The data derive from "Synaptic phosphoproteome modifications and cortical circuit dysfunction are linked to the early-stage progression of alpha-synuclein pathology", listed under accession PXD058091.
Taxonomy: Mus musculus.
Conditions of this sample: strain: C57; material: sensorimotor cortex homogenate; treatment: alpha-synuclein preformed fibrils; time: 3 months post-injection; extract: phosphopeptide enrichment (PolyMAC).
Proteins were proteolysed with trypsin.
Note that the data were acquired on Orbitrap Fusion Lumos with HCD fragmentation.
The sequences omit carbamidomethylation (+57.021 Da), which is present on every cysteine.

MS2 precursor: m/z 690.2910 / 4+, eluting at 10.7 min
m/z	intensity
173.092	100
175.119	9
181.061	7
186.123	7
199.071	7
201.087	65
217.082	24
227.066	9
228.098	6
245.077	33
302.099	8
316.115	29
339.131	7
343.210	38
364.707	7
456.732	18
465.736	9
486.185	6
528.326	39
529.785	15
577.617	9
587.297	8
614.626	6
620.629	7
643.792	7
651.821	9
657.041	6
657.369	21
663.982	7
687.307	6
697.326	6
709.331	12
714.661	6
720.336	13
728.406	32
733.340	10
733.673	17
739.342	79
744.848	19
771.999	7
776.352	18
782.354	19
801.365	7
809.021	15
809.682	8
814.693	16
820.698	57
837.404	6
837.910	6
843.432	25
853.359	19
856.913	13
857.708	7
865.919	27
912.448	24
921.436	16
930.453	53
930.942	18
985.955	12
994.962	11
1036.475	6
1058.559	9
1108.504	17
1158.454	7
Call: AEDEGST(ph)EEGGKADEDKSDAEGKPAR (leaning); else AEDEGS(ph)TEEGGKADEDKSDAEGKPAR (doubtful)
Organism: Mus musculus
Peak identities under the best match: [(175.119, "y(1)"), (343.210, "y(3)"), (528.326, "y(5)"), (657.369, "y(6)"), (728.406, "y(7)"), (364.707, "y(7)++"), (843.432, "y(8)"), (465.736, "y(9)++"), (1058.559, "y(10)"), (529.785, "y(10)++"), (587.297, "y(11)++"), (651.821, "y(12)++"), (709.331, "y(13)++"), (744.848, "y(14)++"), (837.404, "y(16)++"), (865.919, "y(17)++"), (577.617, "y(17)+++"), (620.629, "y(18)+++"), (994.962, "y(19)++"), (771.999, "y(22)+++"), (853.359, "y(24)+++"), (201.087, "b(2)"), (316.115, "b(3)"), (912.448, "y(9)-H2O"), (456.732, "y(9)-H2O++"), (856.913, "y(17)-H2O++"), (921.436, "y(18)-H2O++"), (985.955, "y(19)-H2O++"), (1036.475, "y(20)-H3PO4++"), (1108.504, "y(22)-H3PO4++"), (173.092, "a(2)"), (186.123, "int. GK"), (217.082, "int. ED-CO"), (227.066, "int. ED-H2O"), (245.077, "int. ED"), (302.099, "int. DEG"), (837.910, "y(16)++ iso1")]